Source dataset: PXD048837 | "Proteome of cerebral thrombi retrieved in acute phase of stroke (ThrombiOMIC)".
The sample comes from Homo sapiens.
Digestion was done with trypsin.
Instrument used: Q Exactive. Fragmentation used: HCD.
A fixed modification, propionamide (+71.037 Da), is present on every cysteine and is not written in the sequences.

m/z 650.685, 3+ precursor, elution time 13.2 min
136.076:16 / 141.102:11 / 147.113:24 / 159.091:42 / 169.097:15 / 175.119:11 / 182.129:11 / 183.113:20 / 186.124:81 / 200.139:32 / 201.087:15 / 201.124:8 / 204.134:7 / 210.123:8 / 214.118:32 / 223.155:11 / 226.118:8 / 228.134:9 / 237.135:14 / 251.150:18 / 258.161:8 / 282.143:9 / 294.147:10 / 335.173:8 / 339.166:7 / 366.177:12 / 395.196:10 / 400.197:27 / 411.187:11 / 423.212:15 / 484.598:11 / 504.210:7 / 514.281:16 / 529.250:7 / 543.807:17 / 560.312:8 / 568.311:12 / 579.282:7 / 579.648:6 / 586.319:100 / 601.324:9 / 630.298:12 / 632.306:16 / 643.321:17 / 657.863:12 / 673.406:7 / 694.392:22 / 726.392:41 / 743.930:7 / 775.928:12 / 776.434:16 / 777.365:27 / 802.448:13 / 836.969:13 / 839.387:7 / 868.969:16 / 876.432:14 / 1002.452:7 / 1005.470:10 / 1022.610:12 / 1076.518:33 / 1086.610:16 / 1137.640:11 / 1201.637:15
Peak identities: 147.11 (y1) | 1086.61 (y10) | 543.81 (y10^2) | 1201.64 (y11) | 601.32 (y11^2) | 657.86 (y12^2) | 726.39 (y13^2) | 775.93 (y14^2) | 868.97 (y15^2) | 579.65 (y15^3) | 214.12 (b2) | 400.20 (b3) | 1022.61 (y10-CH4SO) | 1137.64 (y11-CH4SO) | 694.39 (y13-CH4SO^2) | 743.93 (y14-CH4SO^2) | 836.97 (y15-CH4SO^2) | 186.12 (a2) | 366.18 (HLD internal) | 423.21 (WVH internal) | 159.09 (immonium W) | 776.43 (y14^2 M+1)
Peptide matches: {"NVWVHLDGPGVTRPM(+15.99)KK": 0.98}
Modified residues: oxidation on M15 | Monoisotopic mass: 1949.0305 Da | Cleavages seen: 7 of 16 | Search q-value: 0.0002 | Source protein: Coagulation factor XIII A chain (F13A1, P00488) | Protein positions: 663-679 | Residues the ladder does not order: N1-V2, G8-K16